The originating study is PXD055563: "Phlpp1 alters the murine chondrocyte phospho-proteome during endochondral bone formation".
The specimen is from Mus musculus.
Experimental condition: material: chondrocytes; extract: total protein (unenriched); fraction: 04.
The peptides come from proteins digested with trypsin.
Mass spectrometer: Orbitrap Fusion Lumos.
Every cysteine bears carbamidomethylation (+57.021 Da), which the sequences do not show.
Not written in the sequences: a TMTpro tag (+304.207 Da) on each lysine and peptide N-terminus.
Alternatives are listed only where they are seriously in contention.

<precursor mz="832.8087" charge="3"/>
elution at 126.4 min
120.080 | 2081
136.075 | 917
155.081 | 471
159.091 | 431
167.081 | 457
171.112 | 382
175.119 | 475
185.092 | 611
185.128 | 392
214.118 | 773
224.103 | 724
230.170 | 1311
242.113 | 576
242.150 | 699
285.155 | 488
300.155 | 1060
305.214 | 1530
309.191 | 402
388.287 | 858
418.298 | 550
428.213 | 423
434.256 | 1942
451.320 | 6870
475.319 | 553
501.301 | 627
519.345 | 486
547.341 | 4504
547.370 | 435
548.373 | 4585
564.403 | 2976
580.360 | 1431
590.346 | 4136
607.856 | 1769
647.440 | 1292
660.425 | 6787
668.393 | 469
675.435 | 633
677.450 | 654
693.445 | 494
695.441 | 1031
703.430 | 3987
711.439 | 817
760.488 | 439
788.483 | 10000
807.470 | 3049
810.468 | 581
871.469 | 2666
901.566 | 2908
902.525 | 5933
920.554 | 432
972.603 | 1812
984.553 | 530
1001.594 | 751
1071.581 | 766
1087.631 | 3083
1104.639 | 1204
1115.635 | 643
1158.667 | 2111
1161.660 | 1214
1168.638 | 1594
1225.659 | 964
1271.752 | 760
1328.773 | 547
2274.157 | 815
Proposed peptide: ELLQLADALGPSICM(ox)LK, probability 99%
Elemental formula: C98[13C]14H192N22[15N]4O32S2; Calculated mass: 2495.3988 Da; Mass error: +2.2 ppm; Intensity explained: 64%; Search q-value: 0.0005; Neutral mass: 2495.404 Da
What each peak is:
* 155.081 = internal GP
* 167.081 = internal PS-H2O
* 171.112 = internal LG
* 185.092 = internal PS
* 185.128 = internal LA
* 224.103 = internal GPS-H2O
* 242.113 = internal GPS
* 242.150 = internal LQ
* 300.155 = internal LAD
* 305.214 = tag ion
* 428.213 = internal QLAD
* 434.256 = b1
* 451.320 = y1
* 519.345 = a2
* 547.341 = b2
* 564.403 = y2
* 647.440 = y3-CH4SO
* 660.425 = b3
* 711.439 = y3
* 760.488 = a4
* 788.483 = b4
* 807.470 = y4-CH4SO
* 871.469 = y4
* 901.566 = b5
* 920.554 = y5-CH4SO
* 972.603 = b6
* 984.553 = y5
* 1071.581 = y6
* 1087.631 = b7
* 1104.639 = y7-CH4SO
* 1158.667 = b8
* 1161.660 = y8-CH4SO
* 1168.638 = y7
* 1225.659 = y8
* 1271.752 = b9
* 1328.773 = b10